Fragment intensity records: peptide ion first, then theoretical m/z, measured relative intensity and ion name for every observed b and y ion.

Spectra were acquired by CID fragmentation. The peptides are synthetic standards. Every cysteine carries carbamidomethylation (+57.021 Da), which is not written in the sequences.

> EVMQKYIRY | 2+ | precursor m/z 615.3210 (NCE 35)
1100.592[1] y8
1048.561[1] b8
1001.524[26] y7
892.460[9] b7
870.483[40] y6
779.376[7] b6
742.425[78] y5
616.312[1] b5
614.330[1] y4
550.800[44] y8++
524.784[69] b8++
501.265[100] y7++
488.217[4] b4
451.266[73] y3
435.745[5] y6++
390.191[1] b6++
371.716[3] y5++
360.159[3] b3
338.182[32] y2
229.118[9] b2
182.081[1] y1

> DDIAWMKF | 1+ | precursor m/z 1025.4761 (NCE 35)
910.449[66] y7
860.397[75] b7
795.422[100] y6
732.302[95] b6
682.338[19] y5
611.301[42] y4
601.262[92] b5
425.222[18] y3
415.182[30] b4
344.145[12] b3
294.181[3] y2

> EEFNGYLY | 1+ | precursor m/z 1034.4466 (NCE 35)
905.404[1] y7
853.373[100] b7
776.361[17] y6
740.289[57] b6
629.293[6] y5
577.225[6] b5
520.204[3] b4
515.250[2] y4
458.229[1] y3
406.161[3] b3
295.165[1] y2

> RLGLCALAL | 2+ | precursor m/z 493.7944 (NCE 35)
855.487[17] b8
830.480[1] y8
784.450[21] b7
717.396[1] y7
671.366[4] b6
660.375[1] y6
600.329[2] b5
547.291[1] y5
440.298[2] b4
428.247[100] b8++
392.729[9] b7++
387.260[1] y4
336.187[1] b6++
327.214[1] b3
316.223[2] y3
300.668[1] b5++
270.192[1] b2
220.653[1] b4++
203.139[9] y2

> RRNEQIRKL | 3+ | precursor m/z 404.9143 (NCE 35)
900.526[1] y7
786.483[1] y6
657.441[7] y5
556.295[1] b4
529.382[5] y4
528.817[1] y8++
450.767[1] y7++
416.298[2] y3
399.222[100] b6++
393.745[31] y6++
342.680[6] b5++
329.224[3] y5++
313.210[1] b2
278.651[23] b4++
265.195[4] y4++
260.197[2] y2
214.130[4] b3++
157.108[2] b2++

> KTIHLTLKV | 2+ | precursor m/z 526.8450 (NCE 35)
935.604[39] b8
924.588[60] y8
823.540[29] y7
807.509[100] b7
710.456[31] y6
694.425[24] b6
593.377[46] b5
573.397[15] y5
480.293[41] b4
462.797[37] y8++
460.313[71] y4
412.274[31] y7++
404.258[16] b7++
359.265[25] y3
355.732[6] y6++
347.716[5] b6++
343.234[19] b3
297.192[19] b5++
287.202[3] y5++
246.181[28] y2
230.150[10] b2

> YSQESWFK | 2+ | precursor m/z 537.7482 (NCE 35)
928.384[8] b7
911.426[40] y7
824.394[100] y6
781.315[5] b6
696.335[70] y5
595.236[3] b5
567.293[39] y4
508.204[14] b4
480.261[16] y3
456.217[6] y7++
412.701[28] y6++
379.161[5] b3
294.181[17] y2
284.150[1] y4++
251.103[25] b2

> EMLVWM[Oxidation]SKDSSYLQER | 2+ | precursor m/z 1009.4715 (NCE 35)
1843.824[13] b15
1757.853[2] y14
1714.781[4] b14
1644.769[5] y13
1586.723[6] b13
1545.700[52] y12
1473.639[4] b12
1359.621[47] y11
1310.576[4] b11
1223.543[9] b10
1212.585[83] y10
1136.511[39] b9
1125.553[29] y9
1021.485[4] b8
997.458[77] y8
922.416[3] b15++
893.390[5] b7
882.432[100] y7
879.430[38] y14++
857.894[3] b14++
822.888[57] y13++
806.358[10] b6
795.400[21] y6
773.354[81] y12++
737.323[2] b12++
708.367[21] y5
680.314[12] y11++
659.322[15] b5
612.275[3] b10++
606.796[2] y10++
563.280[2] y9++
545.304[14] y4
511.246[2] b8++
499.233[1] y8++
473.243[8] b4
432.220[15] y3
374.174[12] b3
304.162[4] y2

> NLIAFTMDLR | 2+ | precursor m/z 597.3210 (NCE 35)
1079.592[1] y9
1019.523[5] b9
966.508[57] y8
906.439[11] b8
853.424[100] y7
791.412[5] b7
782.387[38] y6
660.372[7] b6
635.318[16] y5
559.324[12] b5
540.299[5] y9++
534.270[11] y4
483.758[6] y8++
427.215[1] y7++
412.255[16] b4
403.230[9] y3
391.697[1] y6++
341.218[48] b3
318.163[1] y5++
288.203[11] y2
228.134[15] b2
175.119[1] y1

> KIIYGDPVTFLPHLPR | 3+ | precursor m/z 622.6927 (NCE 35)
1511.801[1] y13
1348.737[1] y12
1344.756[1] b12
1291.716[1] y11
1247.703[12] b11
1176.689[8] y10
1134.619[20] b10
1079.636[1] y9
987.551[10] b9
980.568[17] y8
886.503[13] b8
879.520[14] y7
869.488[78] y15++
846.480[1] b15++
812.946[100] y14++
797.953[12] b14++
787.435[5] b7
756.404[56] y13++
741.411[8] b13++
732.452[17] y6
690.382[26] b6
674.872[15] y12++
646.362[5] y11++
619.367[4] y5
588.848[33] y10++
575.355[4] b5
567.813[10] b10++
540.322[1] y9++
522.315[13] y4
518.334[7] b4
494.279[6] b9++
490.787[13] y8++
440.264[5] y7++
394.221[3] b7++
385.256[15] y3
366.729[6] y6++
355.270[7] b3
345.695[1] b6++
310.187[34] y5++
288.181[1] b5++
272.172[18] y2
261.661[9] y4++
242.186[4] b2
193.132[1] y3++
178.139[1] b3++
175.119[1] y1

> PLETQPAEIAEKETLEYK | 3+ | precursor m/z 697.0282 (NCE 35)
1520.784[2] y13
1436.727[1] b13
1423.731[1] y12
1352.694[1] y11
1307.684[1] b12
1223.652[2] y10
1179.589[2] b11
1110.568[4] y9
1050.547[1] b10
1039.531[3] y8
996.512[28] y17++
979.509[4] b9
971.986[2] b17++
939.970[100] y16++
910.488[3] y7
890.454[9] b16++
875.449[37] y15++
866.425[8] b8
824.925[4] y14++
782.393[7] y6
769.391[1] b14++
760.896[52] y13++
737.383[2] b7
712.369[1] y12++
676.851[4] y11++
666.346[5] b6
654.346[5] b12++
653.350[7] y5
612.330[12] y10++
569.293[11] b5
555.787[3] y9++
552.303[3] y4
520.269[2] y8++
455.748[3] y7++
441.234[2] b4
439.219[1] y3
340.187[6] b3
327.179[1] y5++
310.176[9] y2
220.113[1] y3++
211.144[3] b2

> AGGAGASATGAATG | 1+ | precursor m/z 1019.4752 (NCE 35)
948.438[2] y13
944.443[97] b13
891.417[18] y12
843.396[100] b12
834.395[4] y11
772.358[60] b11
763.358[12] y10
706.337[3] y9
701.321[10] b10
644.300[15] b9
635.299[18] y8
548.267[7] y7
543.252[9] b8
477.230[7] y6
472.215[3] b7
385.183[3] b6
319.161[1] y4
314.146[1] b5

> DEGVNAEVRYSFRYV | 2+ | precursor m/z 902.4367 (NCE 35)
1559.797[1] y13
1403.707[1] y11
1367.623[1] b12
1289.664[1] y10
1220.554[1] b11
1218.627[1] y9
1133.522[1] b10
1089.584[3] y8
990.516[1] y7
970.459[2] b9
844.923[100] y14++
843.897[8] b14++
834.414[9] y6
814.358[1] b8
780.402[34] y13++
762.365[10] b13++
715.289[2] b7
702.357[1] y11++
684.315[4] b12++
671.351[3] y5
645.336[2] y10++
609.817[1] y9++
586.247[1] b6
584.319[1] y4
567.265[1] b10++
545.296[11] y8++
515.210[1] b5
495.761[2] y7++
437.251[1] y3
401.167[1] b4
302.098[1] b3
281.150[1] y2

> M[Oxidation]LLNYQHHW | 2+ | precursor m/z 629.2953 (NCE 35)
1110.548[3] y8
1053.493[17] b8
997.464[63] y7
916.435[13] b7
884.380[100] y6
779.376[8] b6
770.337[45] y5
651.317[15] b5
607.274[37] y4
555.778[10] y8++
527.250[54] b8++
499.236[43] y7++
488.254[13] b4
479.215[25] y3
458.721[2] b7++
442.694[8] y6++
374.211[46] b3
342.156[23] y2
304.140[1] y4++
261.127[29] b2
205.097[6] y1